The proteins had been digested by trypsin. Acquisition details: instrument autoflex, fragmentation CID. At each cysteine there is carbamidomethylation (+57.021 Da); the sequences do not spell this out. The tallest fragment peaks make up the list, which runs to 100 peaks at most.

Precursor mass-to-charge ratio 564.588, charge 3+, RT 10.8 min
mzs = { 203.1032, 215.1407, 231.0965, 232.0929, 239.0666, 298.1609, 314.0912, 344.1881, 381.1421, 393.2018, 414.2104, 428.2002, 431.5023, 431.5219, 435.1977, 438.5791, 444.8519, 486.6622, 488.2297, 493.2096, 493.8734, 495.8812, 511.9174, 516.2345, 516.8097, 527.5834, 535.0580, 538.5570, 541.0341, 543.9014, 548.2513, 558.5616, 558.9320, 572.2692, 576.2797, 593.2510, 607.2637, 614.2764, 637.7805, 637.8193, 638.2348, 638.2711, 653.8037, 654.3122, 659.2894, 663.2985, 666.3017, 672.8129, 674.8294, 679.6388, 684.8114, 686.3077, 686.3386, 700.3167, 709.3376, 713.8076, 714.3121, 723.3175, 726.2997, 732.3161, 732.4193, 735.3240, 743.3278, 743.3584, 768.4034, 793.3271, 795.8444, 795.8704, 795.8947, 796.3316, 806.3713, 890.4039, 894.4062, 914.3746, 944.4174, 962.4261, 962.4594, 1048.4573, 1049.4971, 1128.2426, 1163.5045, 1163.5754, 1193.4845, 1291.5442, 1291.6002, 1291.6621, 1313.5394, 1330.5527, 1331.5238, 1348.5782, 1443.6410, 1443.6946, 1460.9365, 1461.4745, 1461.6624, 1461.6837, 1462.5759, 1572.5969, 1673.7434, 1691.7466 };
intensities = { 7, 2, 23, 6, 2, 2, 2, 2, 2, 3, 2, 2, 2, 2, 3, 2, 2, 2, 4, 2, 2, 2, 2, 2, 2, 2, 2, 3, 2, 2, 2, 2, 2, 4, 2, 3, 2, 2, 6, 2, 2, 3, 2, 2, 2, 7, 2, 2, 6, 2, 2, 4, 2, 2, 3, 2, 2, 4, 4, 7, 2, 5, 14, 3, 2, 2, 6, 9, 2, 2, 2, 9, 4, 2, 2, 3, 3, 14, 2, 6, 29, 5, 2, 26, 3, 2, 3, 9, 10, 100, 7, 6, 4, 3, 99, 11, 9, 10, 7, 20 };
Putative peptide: TEIGQDSAFGNHHAAH, 0.99
Modifications: none | Intensity explained: 61% | Bonds covered: 10 of 15 | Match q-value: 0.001 | Order not fixed by the main ion series: S7-A8, H12-H16
Ions assigned:
203.1032 → a2
231.0965 → b2
344.1881 → b3
516.2345 → y10-NH3 2+
572.2692 → y5
637.7805 → y12-NH3 2+
686.3077 → y6
726.2997 → y7-NH3
743.3278 → y7
795.8444 → y15 2+
890.4039 → y8
944.4174 → y9-NH3
1048.4573 → y10
1163.5045 → y11
1291.5442 → y12
1330.5527 → y13-H2O
1348.5782 → y13
1443.6410 → y14-H2O
1461.6624 → y14
1691.7466 → precursor